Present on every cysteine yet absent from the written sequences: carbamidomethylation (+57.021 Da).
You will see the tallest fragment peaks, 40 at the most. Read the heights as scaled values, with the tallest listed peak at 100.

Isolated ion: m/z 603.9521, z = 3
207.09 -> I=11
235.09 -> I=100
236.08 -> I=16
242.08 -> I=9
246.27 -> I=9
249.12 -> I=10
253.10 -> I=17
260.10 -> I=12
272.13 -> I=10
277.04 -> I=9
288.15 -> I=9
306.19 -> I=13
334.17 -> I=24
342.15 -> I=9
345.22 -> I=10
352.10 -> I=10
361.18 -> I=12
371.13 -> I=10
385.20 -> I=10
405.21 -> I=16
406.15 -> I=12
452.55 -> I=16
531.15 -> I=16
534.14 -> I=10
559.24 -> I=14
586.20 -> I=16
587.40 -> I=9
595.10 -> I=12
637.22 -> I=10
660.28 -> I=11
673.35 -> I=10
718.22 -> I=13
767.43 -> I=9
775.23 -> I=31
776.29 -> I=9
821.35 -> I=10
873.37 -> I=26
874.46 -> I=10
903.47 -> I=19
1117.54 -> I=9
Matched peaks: 775.23 y7; 903.47 y8; 452.55 y8²⁺; 531.15 y5; 559.24 y10²⁺; 660.28 y6; 637.22 y12²⁺; 345.22 y3; 249.12 a2; 277.04 b2; 767.43 y14²⁺; 288.15 y2; 1117.54 y10
Peptide: M(ox)EEMGVTIKDEGEGLR (0.99)
PTMs: oxidation on M1
Formula: C73H124N20O29S2
Error: +3.3 ppm
Bonds covered: 9 of 15
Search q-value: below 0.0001
Organism: Bacillus subtilis
Measured neutral mass: 1808.834 Da

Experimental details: Organism(s): Bacillus subtilis subsp. subtilis NCIB 3610 = ATCC 6051 = DSM 10. The sample: strain: NCIB 3610; material: pellicle biofilm cells; time: 32 h. The protease here was trypsin. Precursor fragmentation: HCD. Expect fragment mass errors of up to 0.5 m/z.